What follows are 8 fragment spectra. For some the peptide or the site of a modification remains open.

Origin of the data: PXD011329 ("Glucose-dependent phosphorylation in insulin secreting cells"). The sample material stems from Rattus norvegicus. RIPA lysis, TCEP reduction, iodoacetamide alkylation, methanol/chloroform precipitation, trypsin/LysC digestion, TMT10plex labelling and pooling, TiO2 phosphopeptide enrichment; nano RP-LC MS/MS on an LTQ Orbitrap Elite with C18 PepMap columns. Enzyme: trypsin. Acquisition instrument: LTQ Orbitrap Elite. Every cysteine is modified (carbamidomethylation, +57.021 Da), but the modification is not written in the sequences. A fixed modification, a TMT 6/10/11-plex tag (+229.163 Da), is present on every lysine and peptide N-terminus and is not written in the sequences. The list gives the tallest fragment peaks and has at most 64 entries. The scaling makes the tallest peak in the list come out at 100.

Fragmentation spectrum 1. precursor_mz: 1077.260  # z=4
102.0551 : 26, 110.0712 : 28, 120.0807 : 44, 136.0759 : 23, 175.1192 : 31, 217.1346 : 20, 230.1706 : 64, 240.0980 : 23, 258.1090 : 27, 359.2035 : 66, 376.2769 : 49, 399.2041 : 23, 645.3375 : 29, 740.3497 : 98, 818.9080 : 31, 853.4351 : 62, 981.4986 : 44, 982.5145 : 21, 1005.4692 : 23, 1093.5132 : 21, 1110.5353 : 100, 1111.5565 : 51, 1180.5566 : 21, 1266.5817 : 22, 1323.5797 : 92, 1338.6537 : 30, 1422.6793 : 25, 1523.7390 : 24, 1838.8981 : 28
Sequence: MYTDIQEPMLNAAQEQFGGNPFATVGSSSSSGEGTQPSR
Probability correct: 0.90
Peak assignments: 1110.5353 (b7); 740.3497 (b4); 1323.5797 (y14); 359.2035 (y3); 230.1706 (cleaved tag); 853.4351 (b5); 981.4986 (b6); 120.0807 (imm. F); 175.1192 (y1); 645.3375 (y6); 258.1090 (internal-QE); 102.0551 (imm. E); 136.0759 (imm. Y); 1005.4692 (y10); 240.0980 (internal-QE-H2O); 1093.5132 (b7-NH3)

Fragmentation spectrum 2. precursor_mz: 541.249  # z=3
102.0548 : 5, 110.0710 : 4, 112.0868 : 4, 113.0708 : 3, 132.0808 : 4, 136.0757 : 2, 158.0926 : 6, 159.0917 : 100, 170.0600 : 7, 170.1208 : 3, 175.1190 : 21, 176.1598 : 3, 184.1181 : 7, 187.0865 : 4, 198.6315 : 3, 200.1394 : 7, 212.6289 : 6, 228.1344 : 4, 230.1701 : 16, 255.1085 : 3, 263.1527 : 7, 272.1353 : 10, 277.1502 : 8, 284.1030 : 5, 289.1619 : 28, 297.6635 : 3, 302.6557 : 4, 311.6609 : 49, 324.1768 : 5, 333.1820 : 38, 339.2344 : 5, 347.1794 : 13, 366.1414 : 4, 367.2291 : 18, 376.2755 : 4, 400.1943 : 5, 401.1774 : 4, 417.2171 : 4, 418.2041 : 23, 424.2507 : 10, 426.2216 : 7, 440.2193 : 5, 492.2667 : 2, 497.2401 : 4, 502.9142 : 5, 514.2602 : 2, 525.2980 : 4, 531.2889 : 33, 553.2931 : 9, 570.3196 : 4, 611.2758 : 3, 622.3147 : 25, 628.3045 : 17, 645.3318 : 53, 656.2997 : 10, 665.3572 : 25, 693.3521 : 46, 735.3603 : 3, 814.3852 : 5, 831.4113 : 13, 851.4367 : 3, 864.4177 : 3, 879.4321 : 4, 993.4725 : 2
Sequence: HGES[+79.9663]AWNLENR
Probability correct: 0.99
Peak assignments: 159.0917 (imm. W); 645.3318 (y5); 311.6609 (b4-H3PO4^2); 693.3521 (b5-H3PO4); 531.2889 (y4); 289.1619 (y2); 622.3147 (b4-H3PO4); 418.2041 (y3); 175.1190 (y1); 367.2291 (b1); 628.3045 (y5-NH3); 230.1701 (cleaved tag); 831.4113 (y6); 347.1794 (b5-H3PO4^2); 424.2507 (b2); 272.1353 (y2-NH3); 553.2931 (b3); 277.1502 (b3^2); 184.1181 (b1^2); 200.1394 (internal-NL-CO); 158.0926 (y1-NH3); 212.6289 (b2^2); 102.0548 (imm. E); 339.2344 (a1); 814.3852 (y6-NH3); 400.1943 (y3-H2O); 440.2193 (b6-H3PO4^2); 110.0710 (imm. H); 879.4321 (b6-H3PO4); 497.2401 (b7-H3PO4^2); 112.0868 (imm. R-NH3); 228.1344 (internal-NL); 401.1774 (y3-NH3); 525.2980 (a3); 993.4725 (b7-H3PO4); 514.2602 (y4-NH3)

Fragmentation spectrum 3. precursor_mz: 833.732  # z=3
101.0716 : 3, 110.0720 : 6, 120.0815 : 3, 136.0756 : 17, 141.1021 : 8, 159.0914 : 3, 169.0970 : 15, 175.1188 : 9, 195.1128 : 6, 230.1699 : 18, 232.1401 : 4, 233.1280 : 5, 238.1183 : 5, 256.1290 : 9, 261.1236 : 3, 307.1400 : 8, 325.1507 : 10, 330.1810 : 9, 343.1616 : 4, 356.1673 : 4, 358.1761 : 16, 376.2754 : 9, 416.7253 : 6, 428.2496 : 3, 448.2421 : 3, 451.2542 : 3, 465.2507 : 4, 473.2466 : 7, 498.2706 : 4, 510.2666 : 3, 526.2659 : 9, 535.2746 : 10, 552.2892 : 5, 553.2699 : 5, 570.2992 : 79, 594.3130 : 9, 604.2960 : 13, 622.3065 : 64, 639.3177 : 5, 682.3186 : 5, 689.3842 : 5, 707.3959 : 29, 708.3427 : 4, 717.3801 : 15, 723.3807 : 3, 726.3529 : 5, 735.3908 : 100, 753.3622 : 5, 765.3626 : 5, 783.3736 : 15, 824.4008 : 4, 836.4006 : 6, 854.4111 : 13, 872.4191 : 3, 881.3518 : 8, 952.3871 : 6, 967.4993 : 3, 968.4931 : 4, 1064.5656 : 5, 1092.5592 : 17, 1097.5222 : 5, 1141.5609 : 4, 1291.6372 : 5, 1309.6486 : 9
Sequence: SMSSIPPYPASSLAGSS[+79.9663]PPGSGR
Probability correct: 0.95
Peak assignments: 735.3908 (b5); 570.2992 (y6); 622.3065 (b4); 707.3959 (a5); 230.1699 (cleaved tag); 1092.5592 (b8); 136.0756 (imm. Y); 358.1761 (internal-PPY); 169.0970 (internal-PA); 717.3801 (b5-H2O); 783.3736 (y9-H3PO4); 604.2960 (b4-H2O); 854.4111 (y10-H3PO4); 535.2746 (b3); 175.1188 (y1); 1309.6486 (y15-H3PO4); 594.3130 (a4); 256.1290 (internal-PAS); 526.2659 (internal-PPYPA); 141.1021 (internal-PA-CO); 881.3518 (y9); 473.2466 (y5); 195.1128 (internal-PP); 952.3871 (y10); 726.3529 (y8-H3PO4); 1064.5656 (a8); 553.2699 (y6-NH3); 233.1280 (internal-PY-CO); 238.1183 (internal-PAS-H2O); 552.2892 (y6-H2O); 639.3177 (y7-H3PO4); 232.1401 (y2); 343.1616 (internal-PASS); 1141.5609 (y13-H3PO4); 448.2421 (b2); 261.1236 (internal-PY); 967.4993 (y11-H3PO4)

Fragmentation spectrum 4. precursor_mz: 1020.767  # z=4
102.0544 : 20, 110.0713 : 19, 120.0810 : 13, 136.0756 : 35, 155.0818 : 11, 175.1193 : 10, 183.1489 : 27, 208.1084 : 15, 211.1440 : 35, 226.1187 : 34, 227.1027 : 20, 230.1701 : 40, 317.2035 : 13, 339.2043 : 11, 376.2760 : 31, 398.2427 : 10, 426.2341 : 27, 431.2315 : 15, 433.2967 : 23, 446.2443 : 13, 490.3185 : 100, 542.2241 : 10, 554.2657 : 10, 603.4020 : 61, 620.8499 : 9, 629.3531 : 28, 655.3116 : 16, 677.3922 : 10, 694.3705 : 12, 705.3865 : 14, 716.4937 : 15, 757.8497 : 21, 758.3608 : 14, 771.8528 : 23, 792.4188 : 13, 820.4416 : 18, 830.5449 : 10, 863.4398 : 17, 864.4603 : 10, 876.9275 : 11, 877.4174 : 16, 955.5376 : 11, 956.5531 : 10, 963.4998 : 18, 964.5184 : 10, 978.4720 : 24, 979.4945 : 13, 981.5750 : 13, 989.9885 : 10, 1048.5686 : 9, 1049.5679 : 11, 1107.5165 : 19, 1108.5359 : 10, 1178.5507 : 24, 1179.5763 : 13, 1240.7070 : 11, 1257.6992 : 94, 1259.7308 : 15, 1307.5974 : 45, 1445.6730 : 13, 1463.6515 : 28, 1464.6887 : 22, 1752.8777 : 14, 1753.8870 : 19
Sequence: SPSGFSADEAESS[+79.9663]PPLPGALSPLYGVPESNNLLGGK
Probability correct: 0.45
Other possibilities: SPSGFSADEAESSPPLPGALS[+79.9663]PLYGVPESNNLLGGK [0.35]; SPSGFSADEAES[+79.9663]SPPLPGALSPLYGVPESNNLLGGK [0.05]
The doubt is over which residue is modified.
Peak assignments for the leading candidate: 490.3185 (y3); 1257.6992 (y10); 603.4020 (y4); 1307.5974 (b11); 230.1701 (cleaved tag); 211.1440 (internal-PL); 136.0756 (imm. Y); 226.1187 (internal-PGA); 376.2760 (y1); 629.3531 (y10^2); 1463.6515 (b13-H3PO4); 183.1489 (internal-PL-CO); 426.2341 (internal-PGALS); 978.4720 (b8); 1178.5507 (b10); 433.2967 (y2); 102.0544 (imm. E); 227.1027 (internal-PE); 1107.5165 (b9); 863.4398 (b7); 431.2315 (internal-PLYG); 716.4937 (y5); 120.0810 (imm. F); 317.2035 (b1); 339.2043 (internal-LPGA); 1049.5679 (y19-NH3^2); 155.0818 (internal-PG); 398.2427 (internal-NLLG); 542.2241 (internal-PESNN)

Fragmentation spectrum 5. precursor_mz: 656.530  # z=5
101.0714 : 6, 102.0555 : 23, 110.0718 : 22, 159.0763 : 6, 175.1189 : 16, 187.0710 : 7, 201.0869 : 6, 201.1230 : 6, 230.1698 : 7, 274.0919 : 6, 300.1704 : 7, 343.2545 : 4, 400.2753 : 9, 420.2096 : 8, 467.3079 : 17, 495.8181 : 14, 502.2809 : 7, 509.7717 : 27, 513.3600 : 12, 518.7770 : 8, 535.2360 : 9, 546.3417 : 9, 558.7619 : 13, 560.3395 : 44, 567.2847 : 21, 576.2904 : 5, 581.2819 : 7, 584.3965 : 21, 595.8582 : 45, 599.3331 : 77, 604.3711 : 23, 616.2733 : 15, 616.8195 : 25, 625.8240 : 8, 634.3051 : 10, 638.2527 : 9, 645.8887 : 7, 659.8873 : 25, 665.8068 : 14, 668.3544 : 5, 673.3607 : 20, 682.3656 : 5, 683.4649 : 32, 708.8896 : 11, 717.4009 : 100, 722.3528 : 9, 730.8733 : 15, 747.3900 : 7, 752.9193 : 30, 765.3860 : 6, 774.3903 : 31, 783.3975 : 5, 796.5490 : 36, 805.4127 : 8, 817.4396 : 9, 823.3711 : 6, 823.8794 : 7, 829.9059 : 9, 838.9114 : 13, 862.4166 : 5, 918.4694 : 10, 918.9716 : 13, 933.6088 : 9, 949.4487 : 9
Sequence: LGIAVIHGEAQDAESDLVDGRHS[+79.9663]PPMVR
Probability correct: 0.99
Peak assignments: 717.4009 (b12^2); 599.3331 (y5); 595.8582 (b10^2); 560.3395 (b9^2); 796.5490 (b6); 683.4649 (b5); 774.3903 (y14-H3PO4^2); 752.9193 (b13^2); 509.7717 (y9-H3PO4^2); 659.8873 (b11^2); 616.8195 (y11-H3PO4^2); 102.0555 (imm. E); 110.0718 (imm. H); 584.3965 (b4); 567.2847 (y10-H3PO4^2); 673.3607 (y12-H3PO4^2); 467.3079 (b7^2); 175.1189 (y1); 616.2733 (y10^2); 730.8733 (y13-H3PO4^2); 495.8181 (b8^2); 665.8068 (y11^2); 558.7619 (y9^2); 918.9716 (b16^2 M+1); 838.9114 (y15-H3PO4^2); 513.3600 (b3); 708.8896 (b12-NH3^2); 918.4694 (b16^2); 933.6088 (b7); 722.3528 (y12^2); 400.2753 (b2); 817.4396 (b14^2); 805.4127 (y7-H3PO4); 502.2809 (y4); 230.1698 (cleaved tag); 823.8794 (y14^2 M+1); 187.0710 (internal-GE); 300.1704 (y5^2); 159.0763 (internal-GE-CO); 823.3711 (y14^2); 201.0869 (internal-EA); 101.0714 (imm. Q); 668.3544 (y6-H3PO4); 343.2545 (b1)

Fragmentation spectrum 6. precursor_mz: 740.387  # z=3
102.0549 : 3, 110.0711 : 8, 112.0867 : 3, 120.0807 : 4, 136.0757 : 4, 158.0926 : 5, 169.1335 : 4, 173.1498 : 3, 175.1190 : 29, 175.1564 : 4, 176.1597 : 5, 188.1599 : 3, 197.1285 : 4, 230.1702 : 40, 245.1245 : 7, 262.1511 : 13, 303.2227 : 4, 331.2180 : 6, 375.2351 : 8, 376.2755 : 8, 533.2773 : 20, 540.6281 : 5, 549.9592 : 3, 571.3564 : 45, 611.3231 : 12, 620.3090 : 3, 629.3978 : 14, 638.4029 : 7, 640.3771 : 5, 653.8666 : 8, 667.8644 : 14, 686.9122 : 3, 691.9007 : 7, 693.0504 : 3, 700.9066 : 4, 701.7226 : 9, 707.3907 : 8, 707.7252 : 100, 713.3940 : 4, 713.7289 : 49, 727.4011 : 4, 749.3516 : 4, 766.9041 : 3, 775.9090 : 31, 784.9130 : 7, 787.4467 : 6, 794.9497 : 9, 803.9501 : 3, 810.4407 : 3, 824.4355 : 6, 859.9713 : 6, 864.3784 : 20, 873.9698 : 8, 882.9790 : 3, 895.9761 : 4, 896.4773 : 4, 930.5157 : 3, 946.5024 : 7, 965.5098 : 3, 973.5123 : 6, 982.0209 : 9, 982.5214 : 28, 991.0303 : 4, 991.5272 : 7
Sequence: TSDSEDKLFS[+79.9663]PVISR
Probability correct: 0.99
Peak assignments: 707.7252 (parent-H3PO4^3); 571.3564 (y5); 230.1702 (cleaved tag); 775.9090 (b10-H3PO4^2); 175.1190 (y1); 533.2773 (b3); 864.3784 (b6); 667.8644 (b8^2); 629.3978 (y9-H3PO4^2); 262.1511 (y2); 611.3231 (b7^2); 794.9497 (y12-H3PO4^2); 873.9698 (b12-H3PO4^2); 375.2351 (y3); 245.1245 (y2-NH3); 331.2180 (b1); 824.4355 (b11-H3PO4^2); 787.4467 (y7-H3PO4); 640.3771 (y6-H3PO4); 158.0926 (y1-NH3); 896.4773 (y14-H3PO4^2 M+1); 120.0807 (imm. F); 197.1285 (internal-PV); 169.1335 (internal-PV-CO); 749.3516 (b5); 895.9761 (y14-H3PO4^2); 303.2227 (a1); 686.9122 (y10-H3PO4^2); 102.0549 (imm. E); 112.0867 (imm. R-NH3); 930.5157 (b13-H3PO4^2); 620.3090 (b4)

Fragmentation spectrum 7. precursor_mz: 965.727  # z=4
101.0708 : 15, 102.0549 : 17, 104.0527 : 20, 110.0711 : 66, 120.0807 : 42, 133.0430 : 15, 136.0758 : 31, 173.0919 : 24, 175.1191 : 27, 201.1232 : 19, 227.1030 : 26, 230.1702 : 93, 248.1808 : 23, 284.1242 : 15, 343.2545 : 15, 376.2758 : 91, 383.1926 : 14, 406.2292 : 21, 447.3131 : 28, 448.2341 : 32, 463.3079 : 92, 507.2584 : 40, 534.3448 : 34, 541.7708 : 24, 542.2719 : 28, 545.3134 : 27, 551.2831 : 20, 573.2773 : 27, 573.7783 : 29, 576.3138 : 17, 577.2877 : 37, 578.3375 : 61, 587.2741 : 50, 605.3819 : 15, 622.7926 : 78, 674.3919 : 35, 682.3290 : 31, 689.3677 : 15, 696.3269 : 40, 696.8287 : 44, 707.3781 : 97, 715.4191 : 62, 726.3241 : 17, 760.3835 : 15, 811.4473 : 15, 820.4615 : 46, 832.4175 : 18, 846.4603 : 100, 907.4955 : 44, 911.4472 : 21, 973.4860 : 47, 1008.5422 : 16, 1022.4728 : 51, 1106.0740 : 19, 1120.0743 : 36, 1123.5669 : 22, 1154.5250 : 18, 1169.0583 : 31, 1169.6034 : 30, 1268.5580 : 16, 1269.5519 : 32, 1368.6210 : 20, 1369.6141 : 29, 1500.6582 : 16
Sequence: LSDGLMPS[+79.9663]QGSIEHPAGGPPVVTAEDTSLEDSK
Probability correct: 0.60
Other possibilities: LSDGLMPSQGS[+79.9663]IEHPAGGPPVVTAEDTSLEDSK [0.35]
The doubt is over which residue is modified.
Peak assignments for the leading candidate: 846.4603 (b6); 707.3781 (y4); 230.1702 (cleaved tag); 463.3079 (y2); 376.2758 (y1); 110.0711 (imm. H); 715.4191 (b5); 578.3375 (y3); 1022.4728 (b18^2); 973.4860 (b18-H3PO4^2); 820.4615 (y5); 907.4955 (y6); 1120.0743 (b21-H3PO4^2); 1169.0583 (b21^2); 1169.6034 (b22-H3PO4^2); 545.3134 (b3); 173.0919 (internal-TA); 1123.5669 (y8); 104.0527 (imm. M); 201.1232 (internal-SI); 832.4175 (b14-H3PO4^2); 102.0549 (imm. E); 1008.5422 (y7); 343.2545 (b1); 689.3677 (y4-H2O); 101.0708 (imm. Q)

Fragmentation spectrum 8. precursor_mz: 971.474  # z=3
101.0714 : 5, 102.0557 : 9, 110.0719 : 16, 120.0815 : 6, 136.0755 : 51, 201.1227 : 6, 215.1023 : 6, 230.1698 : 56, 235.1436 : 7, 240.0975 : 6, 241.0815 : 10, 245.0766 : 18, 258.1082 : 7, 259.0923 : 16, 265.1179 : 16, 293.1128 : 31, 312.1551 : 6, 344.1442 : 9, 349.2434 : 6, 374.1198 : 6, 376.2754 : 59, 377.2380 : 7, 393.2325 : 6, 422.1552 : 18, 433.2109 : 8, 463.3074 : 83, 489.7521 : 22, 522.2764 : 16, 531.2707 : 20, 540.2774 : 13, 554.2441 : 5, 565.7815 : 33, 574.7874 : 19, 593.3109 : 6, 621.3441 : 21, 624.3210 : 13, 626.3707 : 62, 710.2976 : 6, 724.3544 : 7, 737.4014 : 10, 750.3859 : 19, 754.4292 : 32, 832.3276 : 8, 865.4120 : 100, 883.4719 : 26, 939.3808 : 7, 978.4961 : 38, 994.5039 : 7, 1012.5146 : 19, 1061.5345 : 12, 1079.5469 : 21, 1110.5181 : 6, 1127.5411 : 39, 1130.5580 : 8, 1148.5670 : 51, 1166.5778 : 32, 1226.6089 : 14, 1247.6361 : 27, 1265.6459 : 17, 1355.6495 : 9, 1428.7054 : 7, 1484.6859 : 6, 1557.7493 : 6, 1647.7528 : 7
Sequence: YEVEDLTSVYEEVDEEQYSK
Probability correct: 0.99
Peak assignments: 865.4120 (b5); 463.3074 (y2); 626.3707 (y3); 376.2754 (y1); 230.1698 (cleaved tag); 1148.5670 (b8-H2O); 136.0755 (imm. Y); 1127.5411 (y7); 978.4961 (b6); 1166.5778 (b8); 754.4292 (y4); 293.1128 (internal-YE); 1247.6361 (b9-H2O); 883.4719 (y5); 621.3441 (b3); 1079.5469 (b7); 1012.5146 (y6); 750.3859 (b4); 245.0766 (internal-ED); 422.1552 (internal-YEE); 1265.6459 (b9); 522.2764 (b2); 259.0923 (internal-EE); 265.1179 (internal-YE-CO); 1226.6089 (y8); 1061.5345 (b7-H2O); 737.4014 (y4-NH3); 241.0815 (internal-EE-H2O); 344.1442 (internal-VED); 102.0557 (imm. E); 1355.6495 (y9); 1428.7054 (b10); 1647.7528 (y11); 258.1082 (internal-EQ); 994.5039 (y6-H2O); 215.1023 (internal-VD); 374.1198 (internal-DEE); 1110.5181 (y7-NH3); 1484.6859 (y10); 393.2325 (b1); 1557.7493 (b11); 240.0975 (internal-EQ-H2O); 101.0714 (imm. Q)